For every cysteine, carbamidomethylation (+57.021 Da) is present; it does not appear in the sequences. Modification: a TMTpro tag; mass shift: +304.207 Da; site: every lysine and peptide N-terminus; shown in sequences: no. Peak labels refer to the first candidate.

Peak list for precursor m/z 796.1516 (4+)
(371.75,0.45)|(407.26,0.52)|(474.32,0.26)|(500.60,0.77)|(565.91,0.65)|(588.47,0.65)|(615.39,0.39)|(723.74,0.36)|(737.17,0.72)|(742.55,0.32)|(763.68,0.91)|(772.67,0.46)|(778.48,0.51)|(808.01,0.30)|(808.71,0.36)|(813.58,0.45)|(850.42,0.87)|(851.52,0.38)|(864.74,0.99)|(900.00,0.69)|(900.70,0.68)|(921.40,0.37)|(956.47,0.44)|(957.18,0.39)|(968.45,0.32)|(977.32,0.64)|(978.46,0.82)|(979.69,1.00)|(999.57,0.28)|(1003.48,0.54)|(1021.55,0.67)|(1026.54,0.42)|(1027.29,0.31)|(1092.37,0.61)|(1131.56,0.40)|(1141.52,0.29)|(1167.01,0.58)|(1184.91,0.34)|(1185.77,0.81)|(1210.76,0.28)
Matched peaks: 474.32 (y4) | 850.42 (y7) | 921.40 (y8) | 978.46 (y9) | 1141.52 (y10) | 977.32 (y18^2+) | 1026.54 (y19^2+) | 1092.37 (y20^2+) | 1184.91 (y22^2+) | 588.47 (b3) | 742.55 (b5) | 813.58 (b6) | 999.57 (b8) | 808.01 (b14^2+) | 864.74 (b15^2+) | 900.00 (b16^2+) | 956.47 (b17^2+) | 1131.56 (b20^2+) | 1167.01 (b21^2+) | 851.52 (y7 13C)
Assignment: ILGPGAGEMVNEAALALEYGASCEDIAR
How sure: strong
Modified residues: only the fixed ones
Elemental formula: C130[13C]7H222N34[15N]2O46S2
Calculated mass: 3180.5756 Da
Precursor mass error: +0.5 ppm
Explained intensity: 48%
Backbone bonds with an ion: 15 of 27
Protein match: Dihydrolipoyl dehydrogenase, mitochondrial (Dld, O08749)
Location: 455-482
Protein's organism: Mus musculus
Neutral mass: 3180.577 Da

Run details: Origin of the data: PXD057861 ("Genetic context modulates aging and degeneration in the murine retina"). Taxon: Mus musculus. Sample details: material: retina; mixed conditions: nine mouse strains at 4, 12 and 18 months, both sexes, plus pooled carrier channel. Enzyme: trypsin. Instrument and fragmentation method: Orbitrap Eclipse, CID. Low-resolution MS/MS; allow 0.5 m/z on fragment masses.